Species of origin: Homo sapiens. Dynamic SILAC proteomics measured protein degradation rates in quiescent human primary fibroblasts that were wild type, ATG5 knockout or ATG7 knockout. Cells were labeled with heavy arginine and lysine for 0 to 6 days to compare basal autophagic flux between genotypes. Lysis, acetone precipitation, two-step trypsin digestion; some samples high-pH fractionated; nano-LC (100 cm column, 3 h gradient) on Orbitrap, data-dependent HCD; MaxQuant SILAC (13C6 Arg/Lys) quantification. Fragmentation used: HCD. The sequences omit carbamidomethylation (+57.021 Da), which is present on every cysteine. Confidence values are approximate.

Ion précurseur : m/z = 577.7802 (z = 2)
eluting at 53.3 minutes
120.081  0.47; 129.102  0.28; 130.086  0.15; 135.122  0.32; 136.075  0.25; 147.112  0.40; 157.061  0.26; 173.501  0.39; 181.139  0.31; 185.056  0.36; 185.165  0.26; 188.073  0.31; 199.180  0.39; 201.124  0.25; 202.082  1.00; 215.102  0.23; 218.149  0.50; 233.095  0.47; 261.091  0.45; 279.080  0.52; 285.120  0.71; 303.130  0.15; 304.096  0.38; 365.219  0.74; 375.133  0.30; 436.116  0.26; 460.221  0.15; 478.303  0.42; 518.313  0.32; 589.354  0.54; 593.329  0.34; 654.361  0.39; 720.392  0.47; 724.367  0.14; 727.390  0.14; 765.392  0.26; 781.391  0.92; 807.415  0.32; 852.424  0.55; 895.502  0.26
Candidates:
1) SNTAGMDIFAK (0.99)
Mods: none | Formula: C49H79N13O17S | Theoretical neutral mass: 1153.5438 Da | Precursor error: +1.8 ppm | Explained intensity: 53% | Source protein: Chloride intracellular channel protein 4 (CLIC4, Q9Y696) | Species: Homo sapiens | Residues the ladder does not order: S1-N2
Fragment annotation: 202.08 b2, 781.39 y7, 365.22 y3, 285.12 b3-H2O, 852.42 y8, 218.15 y2, 120.08 immonium F, 478.30 y4, 147.11 y1, 304.10 int. GMD, 185.06 b2-NH3, 593.33 y5, 375.13 int. AGMD, 129.10 y1-H2O, 201.12 y2-NH3, 303.13 b3, 130.09 y1-NH3, 724.37 y6